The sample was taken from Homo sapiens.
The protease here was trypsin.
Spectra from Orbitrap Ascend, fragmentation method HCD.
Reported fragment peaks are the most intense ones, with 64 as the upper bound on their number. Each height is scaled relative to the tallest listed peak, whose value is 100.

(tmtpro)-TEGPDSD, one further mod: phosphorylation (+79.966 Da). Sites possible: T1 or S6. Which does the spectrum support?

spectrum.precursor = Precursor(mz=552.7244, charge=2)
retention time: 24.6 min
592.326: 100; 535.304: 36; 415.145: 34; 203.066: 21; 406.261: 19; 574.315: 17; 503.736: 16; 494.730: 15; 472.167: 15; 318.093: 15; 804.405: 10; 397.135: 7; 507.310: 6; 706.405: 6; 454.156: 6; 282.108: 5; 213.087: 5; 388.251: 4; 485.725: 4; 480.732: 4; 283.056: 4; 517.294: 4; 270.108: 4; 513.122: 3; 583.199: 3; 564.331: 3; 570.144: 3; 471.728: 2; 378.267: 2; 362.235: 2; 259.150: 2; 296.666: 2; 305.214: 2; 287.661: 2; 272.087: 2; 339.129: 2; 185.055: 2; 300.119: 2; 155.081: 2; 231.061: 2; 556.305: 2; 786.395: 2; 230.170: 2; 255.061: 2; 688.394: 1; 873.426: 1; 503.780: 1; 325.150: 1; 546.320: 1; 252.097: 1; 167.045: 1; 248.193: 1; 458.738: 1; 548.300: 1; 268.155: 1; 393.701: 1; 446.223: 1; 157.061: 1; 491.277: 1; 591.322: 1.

The modification must be on S6, not on T1, to fit b1 at 406.261, b2 at 535.304 and b3 at 592.326. The modification is on S6: (tmtpro)-TEGPDS(ph)D.

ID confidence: 99%
Annotated peaks:
513.122 y4
570.144 y5 +G
406.261 b1 +(tmtpro)-T
535.304 b2 +E
592.326 b3 +G
804.405 b5 +PD
203.066 y2-H3PO4
318.093 y3-H3PO4
415.145 y4-H3PO4
472.167 y5-H3PO4
517.294 b2-H2O
574.315 b3-H2O
786.395 b5-H2O
873.426 b6-H3PO4
378.267 a1
507.310 a2
564.331 a3
503.736 parent-H3PO4++
155.081 internal GP
213.087 internal PD
270.108 internal GPD
305.214 intact tag